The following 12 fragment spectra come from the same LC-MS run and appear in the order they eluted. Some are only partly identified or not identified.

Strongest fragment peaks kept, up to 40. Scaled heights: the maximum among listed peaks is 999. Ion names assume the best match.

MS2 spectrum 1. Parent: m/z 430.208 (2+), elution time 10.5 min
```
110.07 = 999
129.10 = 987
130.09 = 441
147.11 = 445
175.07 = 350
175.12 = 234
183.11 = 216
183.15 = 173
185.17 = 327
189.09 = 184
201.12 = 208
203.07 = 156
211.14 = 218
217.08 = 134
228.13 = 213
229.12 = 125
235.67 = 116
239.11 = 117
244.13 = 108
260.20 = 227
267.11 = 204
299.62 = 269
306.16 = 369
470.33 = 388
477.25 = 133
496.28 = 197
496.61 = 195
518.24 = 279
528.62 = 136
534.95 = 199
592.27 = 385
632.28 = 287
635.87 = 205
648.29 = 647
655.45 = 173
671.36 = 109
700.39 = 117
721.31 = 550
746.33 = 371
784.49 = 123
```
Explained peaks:
mz,ion
175.12,y(1) +R
306.16,y(2) +M
518.24,y(4) +PD
632.28,y(5) +N
746.33,y(6) +N
228.13,b(2) +IN
Matches: {"INNPDMR": "98%"}
Molecular formula: C34H58N12O12S
Bonds covered: 5 of 6
Taxon: Mus musculus
Termini: one end was not made by the enzyme
Residues whose order the peaks leave open: P4-D5

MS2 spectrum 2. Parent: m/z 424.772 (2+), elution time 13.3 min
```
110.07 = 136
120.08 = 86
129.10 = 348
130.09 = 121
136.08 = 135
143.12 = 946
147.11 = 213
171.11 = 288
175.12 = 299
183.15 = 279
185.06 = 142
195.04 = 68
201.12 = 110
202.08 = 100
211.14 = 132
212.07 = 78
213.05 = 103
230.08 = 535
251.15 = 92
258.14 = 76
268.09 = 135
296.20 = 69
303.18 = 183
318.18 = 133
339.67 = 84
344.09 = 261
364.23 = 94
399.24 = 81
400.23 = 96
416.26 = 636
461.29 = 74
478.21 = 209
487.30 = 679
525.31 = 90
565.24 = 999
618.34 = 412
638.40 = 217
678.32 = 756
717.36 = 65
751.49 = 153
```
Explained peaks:
mz,ion
147.11,y(1) +K
525.31,y(4) +HIQ
638.40,y(5) +L
751.49,y(6) +L
211.14,b(2) +PL
461.29,b(4) +LH
129.10,y(1)-H2O
130.09,y(1)-NH3
258.14,y(2)-NH3
183.15,a(2)
416.26,precursor-NH3²⁺
364.23,LLH internal
110.07,H immonium
Matches: {"PLLHIQK": "90%"}
Molecular formula: C40H69N11O9
Bonds covered: 5 of 6
Taxon: Mus musculus
Termini: one end was not made by the enzyme
Residues whose order the peaks leave open: I5-Q6

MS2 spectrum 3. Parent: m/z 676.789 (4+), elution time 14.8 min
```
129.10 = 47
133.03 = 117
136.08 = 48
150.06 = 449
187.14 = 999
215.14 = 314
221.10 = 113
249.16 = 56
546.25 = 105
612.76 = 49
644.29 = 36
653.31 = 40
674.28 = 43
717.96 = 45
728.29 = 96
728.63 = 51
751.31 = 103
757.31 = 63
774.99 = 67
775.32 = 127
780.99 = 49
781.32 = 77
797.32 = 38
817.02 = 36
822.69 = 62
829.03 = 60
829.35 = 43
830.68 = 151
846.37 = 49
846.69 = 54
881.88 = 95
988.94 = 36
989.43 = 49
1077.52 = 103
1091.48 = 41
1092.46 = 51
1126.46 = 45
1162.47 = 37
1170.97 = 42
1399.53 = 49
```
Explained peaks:
mz,ion
150.06,y(1) +M
221.10,y(2) +A
728.29,y(6)
1399.53,y(11)
830.68,y(22)³⁺
215.14,b(2) +TL
653.31,b(13)²⁺
988.94,b(18)²⁺
187.14,a(2)
136.08,Y immonium
Matches: {"TLTSGGHAEHEGKPYC[Carbamidomethyl]NHPC[Carbamidomethyl]YSAM": "60%"}

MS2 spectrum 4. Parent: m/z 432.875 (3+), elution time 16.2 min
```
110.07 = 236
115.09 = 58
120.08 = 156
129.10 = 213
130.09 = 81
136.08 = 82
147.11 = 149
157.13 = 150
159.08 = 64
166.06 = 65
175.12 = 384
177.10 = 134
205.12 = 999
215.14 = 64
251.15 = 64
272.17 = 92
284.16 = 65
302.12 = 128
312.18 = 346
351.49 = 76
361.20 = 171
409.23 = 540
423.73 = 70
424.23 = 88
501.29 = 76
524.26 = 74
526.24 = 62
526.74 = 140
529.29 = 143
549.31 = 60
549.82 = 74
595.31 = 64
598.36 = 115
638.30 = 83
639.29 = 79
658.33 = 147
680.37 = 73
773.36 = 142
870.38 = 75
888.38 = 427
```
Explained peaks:
mz,ion
175.12,y(1) +R
312.18,y(2) +H
409.23,y(3) +P
205.12,y(3)²⁺
524.26,y(4) +D
639.29,y(5) +D
361.20,b(3) +GFR
529.29,b(5) +PA
658.33,b(6) +E
773.36,b(7) +D
888.38,b(8) +D
870.38,b(8)-H2O
177.10,a(2)
501.29,a(5)
110.07,H immonium
120.08,F immonium
Matches: {"GFRPAEDDPHR": "99%"}
Molecular formula: C55H81N19O18
Bonds covered: 7 of 10
Taxon: Mus musculus
Termini: one end was not made by the enzyme
Residues whose order the peaks leave open: G1-R3, P4-A5

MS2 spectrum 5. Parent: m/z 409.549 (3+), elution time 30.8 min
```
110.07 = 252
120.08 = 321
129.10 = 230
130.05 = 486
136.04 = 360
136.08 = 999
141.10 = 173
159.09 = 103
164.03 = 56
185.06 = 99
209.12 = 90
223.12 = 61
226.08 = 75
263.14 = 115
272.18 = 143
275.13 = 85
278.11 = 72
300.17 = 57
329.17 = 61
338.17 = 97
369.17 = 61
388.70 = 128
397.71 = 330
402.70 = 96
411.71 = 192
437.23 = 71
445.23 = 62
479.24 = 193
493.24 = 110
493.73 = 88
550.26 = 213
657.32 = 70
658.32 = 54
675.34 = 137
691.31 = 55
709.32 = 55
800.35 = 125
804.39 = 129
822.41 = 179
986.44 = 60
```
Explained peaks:
mz,ion
263.14,y(2) +PF
445.23,b(4)
223.12,b(4)²⁺
369.17,b(6)²⁺ +YE
110.07,H immonium
120.08,F immonium
136.08,Y immonium
Matches: {"HGLHYEVKPF": "35%"}

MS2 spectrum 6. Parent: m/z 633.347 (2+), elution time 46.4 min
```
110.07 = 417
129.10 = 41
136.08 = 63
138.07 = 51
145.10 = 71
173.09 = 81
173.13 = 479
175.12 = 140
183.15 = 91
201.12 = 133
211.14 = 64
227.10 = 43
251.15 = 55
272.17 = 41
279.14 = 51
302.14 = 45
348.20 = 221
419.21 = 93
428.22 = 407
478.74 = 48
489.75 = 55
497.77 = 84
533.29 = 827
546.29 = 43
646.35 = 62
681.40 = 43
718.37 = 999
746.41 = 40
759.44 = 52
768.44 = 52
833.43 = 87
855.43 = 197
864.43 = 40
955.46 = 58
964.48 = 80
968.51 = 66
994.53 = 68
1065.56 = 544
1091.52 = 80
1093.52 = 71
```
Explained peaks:
mz,ion
175.12,y(1) +R
272.17,y(2) +P
718.37,y(5) +PYW
855.43,y(6) +H
428.22,y(6)²⁺
968.51,y(7) +L
1065.56,y(8) +P
533.29,y(8)²⁺
201.12,b(2) +TV
994.53,b(8)
546.29,b(9)²⁺ +P
173.13,a(2)
183.15,PL-CO internal
211.14,PL internal
251.15,LH internal
348.20,PLH internal
110.07,H immonium
136.08,Y immonium
Matches: {"TVPLHPYWPR": "99%"}
Molecular formula: C62H88N16O13
Bonds covered: 6 of 9
Taxon: Mus musculus
Termini: one end was not made by the enzyme
Residues whose order the peaks leave open: T1-V2, P6-W8

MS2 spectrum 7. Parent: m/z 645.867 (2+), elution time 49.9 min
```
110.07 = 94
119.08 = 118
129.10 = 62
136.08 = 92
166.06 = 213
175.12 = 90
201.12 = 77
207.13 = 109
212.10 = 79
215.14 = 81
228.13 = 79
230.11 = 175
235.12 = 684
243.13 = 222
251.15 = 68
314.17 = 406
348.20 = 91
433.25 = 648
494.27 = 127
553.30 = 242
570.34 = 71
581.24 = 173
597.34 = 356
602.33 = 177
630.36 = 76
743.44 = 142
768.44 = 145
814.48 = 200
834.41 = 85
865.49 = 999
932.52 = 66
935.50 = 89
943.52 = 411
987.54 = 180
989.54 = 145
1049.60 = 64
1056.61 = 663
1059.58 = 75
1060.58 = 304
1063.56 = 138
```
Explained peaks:
mz,ion
175.12,y(1) +R
630.36,y(5)
743.44,y(6) +I
814.48,y(7) +A
943.52,y(8) +E
1056.61,y(9) +L
597.34,y(10)²⁺ +H
235.12,b(2) +PH
348.20,b(3) +L
207.13,a(2)
314.17,LEA internal
110.07,H immonium
Matches: {"PHLEAIVENLR": "90%"}
Molecular formula: C57H95N17O17
Bonds covered: 7 of 10
Taxon: Mus musculus
Residues whose order the peaks leave open: V7-L10

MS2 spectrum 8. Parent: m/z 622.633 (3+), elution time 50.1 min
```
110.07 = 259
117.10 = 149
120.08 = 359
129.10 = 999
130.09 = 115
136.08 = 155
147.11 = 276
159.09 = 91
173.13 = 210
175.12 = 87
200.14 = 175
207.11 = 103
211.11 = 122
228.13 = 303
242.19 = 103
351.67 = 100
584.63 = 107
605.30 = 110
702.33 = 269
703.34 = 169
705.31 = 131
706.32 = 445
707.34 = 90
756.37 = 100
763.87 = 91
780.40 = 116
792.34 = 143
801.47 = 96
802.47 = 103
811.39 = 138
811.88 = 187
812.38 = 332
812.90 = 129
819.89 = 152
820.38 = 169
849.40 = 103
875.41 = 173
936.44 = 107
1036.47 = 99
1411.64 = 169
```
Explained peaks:
mz,ion
147.11,y(1) +K
702.33,y(6)
351.67,y(6)²⁺
849.40,y(7) +F
936.44,y(8) +S
1411.64,y(12)
706.32,y(12)²⁺
819.89,y(14)²⁺ +QV
228.13,b(2) +VQ
703.34,b(6)
129.10,y(1)-H2O
130.09,y(1)-NH3
875.41,y(15)-NH3²⁺
211.11,b(2)-NH3
200.14,a(2)
120.08,F immonium
820.38,y(14)²⁺ 13C
Matches: {"VQQVPENISFPAEEEK plus a sodium ion in place of a proton (+21.982 Da), site not determined": "40%"}

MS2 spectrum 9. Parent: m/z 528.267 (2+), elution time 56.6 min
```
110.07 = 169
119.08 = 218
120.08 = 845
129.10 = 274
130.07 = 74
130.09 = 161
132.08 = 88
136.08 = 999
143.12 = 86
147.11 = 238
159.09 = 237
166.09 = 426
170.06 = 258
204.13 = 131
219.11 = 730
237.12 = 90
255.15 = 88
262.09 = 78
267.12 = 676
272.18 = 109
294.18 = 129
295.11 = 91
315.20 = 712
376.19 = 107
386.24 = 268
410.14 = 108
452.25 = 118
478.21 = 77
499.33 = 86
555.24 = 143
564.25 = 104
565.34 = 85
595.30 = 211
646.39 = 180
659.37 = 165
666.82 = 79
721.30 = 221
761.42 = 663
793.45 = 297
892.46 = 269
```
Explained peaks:
mz,ion
147.11,y(1) +K
315.20,y(3) +PA
386.24,y(4) +A
499.33,y(5) +L
646.39,y(6) +F
761.42,y(7) +D
892.46,y(8) +M
295.11,b(2) +YM
410.14,b(3) +D
129.10,y(1)-H2O
130.09,y(1)-NH3
267.12,a(2)
376.19,DFL internal
120.08,F immonium
136.08,Y immonium
Matches: {"YMDFLAPAK": "99%"}
Molecular formula: C50H74N10O13S
Bonds covered: 7 of 8
Taxon: Mus musculus
Termini: one end was not made by the enzyme
Residues whose order the peaks leave open: P7-A8

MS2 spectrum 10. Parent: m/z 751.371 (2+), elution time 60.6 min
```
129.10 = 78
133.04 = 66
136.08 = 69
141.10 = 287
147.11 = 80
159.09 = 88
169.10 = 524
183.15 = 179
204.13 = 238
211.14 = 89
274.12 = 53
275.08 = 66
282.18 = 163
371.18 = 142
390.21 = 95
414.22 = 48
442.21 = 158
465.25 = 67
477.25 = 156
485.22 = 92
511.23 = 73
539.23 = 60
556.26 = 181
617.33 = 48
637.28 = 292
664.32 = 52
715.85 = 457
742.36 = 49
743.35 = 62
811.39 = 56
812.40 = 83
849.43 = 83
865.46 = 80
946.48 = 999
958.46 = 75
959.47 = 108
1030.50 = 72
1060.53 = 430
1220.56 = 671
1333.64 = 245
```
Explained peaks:
mz,ion
147.11,y(1) +K
204.13,y(2) +G
390.21,y(3) +W
477.25,y(4) +S
637.28,y(5) +C[Carbamidomethyl]
849.43,y(7) +VL
946.48,y(8) +P
1060.53,y(9) +N
1220.56,y(10) +C[Carbamidomethyl]
1333.64,y(11) +I
715.85,y(12)²⁺ +P
169.10,b(2) +AP
282.18,b(3) +I
442.21,b(4) +C[Carbamidomethyl]
556.26,b(5) +N
865.46,b(8) +PVL
129.10,y(1)-H2O
539.23,b(5)-NH3
141.10,a(2)
414.22,a(4)
742.36,precursor-H2O²⁺
183.15,PI-CO internal
211.14,PI internal
274.12,IC[Carbamidomethyl] internal
275.08,C[Carbamidomethyl]N internal
371.18,PIC[Carbamidomethyl] internal
485.22,PIC[Carbamidomethyl]N internal
743.35,PVLC[Carbamidomethyl]SW internal
133.04,C(cam) immonium
159.09,W immonium
Matches: {"APIC[Carbamidomethyl]NPVLC[Carbamidomethyl]SWGK": "99%"}
Molecular formula: C66H104N18O18S2
Bonds covered: 11 of 12
Taxon: Mus musculus
Termini: one end was not made by the enzyme
Residues whose order the peaks leave open: V7-L8

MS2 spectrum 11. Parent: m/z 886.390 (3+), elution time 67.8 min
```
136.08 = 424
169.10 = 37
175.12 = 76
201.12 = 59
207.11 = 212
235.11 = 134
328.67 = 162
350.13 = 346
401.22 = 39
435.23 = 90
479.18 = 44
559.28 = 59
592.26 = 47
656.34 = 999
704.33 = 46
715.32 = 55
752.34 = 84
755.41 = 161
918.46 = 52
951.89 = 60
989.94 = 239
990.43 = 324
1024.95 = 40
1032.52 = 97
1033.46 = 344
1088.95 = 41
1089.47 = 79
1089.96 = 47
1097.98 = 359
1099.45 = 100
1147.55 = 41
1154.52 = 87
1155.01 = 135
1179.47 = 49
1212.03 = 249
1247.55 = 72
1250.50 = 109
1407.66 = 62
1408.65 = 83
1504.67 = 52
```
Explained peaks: no assignments
Matches: unknown

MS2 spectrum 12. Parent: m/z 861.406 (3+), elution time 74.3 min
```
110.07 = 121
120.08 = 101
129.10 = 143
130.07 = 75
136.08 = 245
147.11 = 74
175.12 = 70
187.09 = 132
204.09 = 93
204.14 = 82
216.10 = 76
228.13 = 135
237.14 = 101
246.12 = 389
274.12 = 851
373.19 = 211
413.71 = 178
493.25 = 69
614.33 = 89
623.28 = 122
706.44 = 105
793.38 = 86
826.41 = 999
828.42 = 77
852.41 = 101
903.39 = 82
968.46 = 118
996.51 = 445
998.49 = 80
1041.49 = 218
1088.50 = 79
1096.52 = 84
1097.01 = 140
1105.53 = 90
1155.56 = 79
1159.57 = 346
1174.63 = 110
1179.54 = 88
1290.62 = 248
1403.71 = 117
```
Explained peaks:
mz,ion
147.11,y(1) +K
204.14,y(2) +G
614.33,y(6)
826.41,y(8) +PD
413.71,y(8)²⁺
996.51,y(10) +GL
1159.57,y(11) +Y
1290.62,y(12) +M
1403.71,y(13) +L
1041.49,y(19)²⁺
1105.53,y(20)²⁺ +Q
274.12,b(2) +SW
373.19,b(3) +V
129.10,y(1)-H2O
1096.52,y(20)-H2O²⁺
1097.01,y(20)-NH3²⁺
246.12,a(2)
216.10,SQ internal
228.13,VQ internal
237.14,HV internal
623.28,PDSSHV internal
110.07,H immonium
120.08,F immonium
136.08,Y immonium
Matches: {"SWVQFN[Deamidated]SNSQLMYGLPDSSHVGK": "50%", "SWVQFNSN[Deamidated]SQLMYGLPDSSHVGK": "45%"}
Positional isomers that this scan does not fully resolve.

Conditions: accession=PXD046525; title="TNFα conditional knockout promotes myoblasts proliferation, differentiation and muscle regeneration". Sample source (organism): Mus musculus. Conditions of this sample: material: primary myoblasts; genotype: floxed control (Tnf flox); time: 2 days differentiation; extract: cytoplasmic protein fraction. Protein digestion was performed with trypsin. The peptide ions were fragmented by HCD; the mass spectrometer was Orbitrap Exploris 480.